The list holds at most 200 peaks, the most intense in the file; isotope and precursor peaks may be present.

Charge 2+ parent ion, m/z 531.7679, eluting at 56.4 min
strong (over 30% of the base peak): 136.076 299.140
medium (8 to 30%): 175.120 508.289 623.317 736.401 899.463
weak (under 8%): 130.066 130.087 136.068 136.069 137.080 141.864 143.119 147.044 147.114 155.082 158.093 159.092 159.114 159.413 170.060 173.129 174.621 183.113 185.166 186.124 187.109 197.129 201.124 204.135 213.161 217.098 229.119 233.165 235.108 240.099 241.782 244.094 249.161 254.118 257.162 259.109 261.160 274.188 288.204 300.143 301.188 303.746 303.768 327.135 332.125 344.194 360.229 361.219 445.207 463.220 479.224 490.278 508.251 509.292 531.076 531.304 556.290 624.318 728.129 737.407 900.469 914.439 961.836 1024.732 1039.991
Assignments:
mz,ion
175.120,y1
274.188,y2
361.219,y3
508.289,y4
623.317,y5
736.401,y6
899.463,y7
327.135,b2
158.093,y1-NH3
257.162,y2-NH3
344.194,y3-NH3
490.278,y4-H2O
299.140,a2
159.114,SV-CO internal
187.109,SV internal
201.124,LD-CO internal
217.098,FS-H2O internal
229.119,LD internal
235.108,FS internal
463.220,LDFS internal
136.076,Imm-Y
137.080,Imm-Y+i
300.143,a2+i
509.292,y4+i
624.318,y5+i
737.407,y6+i
900.469,y7+i
Plausible peptides:
- YYLDFSVR: 99%
Modifications: none
Chemical formula: C51H71N11O14
Mass error: +2.9 ppm
Explained intensity: 80%
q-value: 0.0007
Protein match: Histidine-rich glycoprotein (hrg, A0A915VF08)
Protein positions: 197-204
Protein's organism: Equus caballus
Observed mass: 1061.521 Da
Residues whose order the peaks leave open: none

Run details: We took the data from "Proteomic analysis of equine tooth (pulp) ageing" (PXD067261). The sample was obtained from Equus caballus. Proteolysis: trypsin. Data acquired on Q Exactive HF.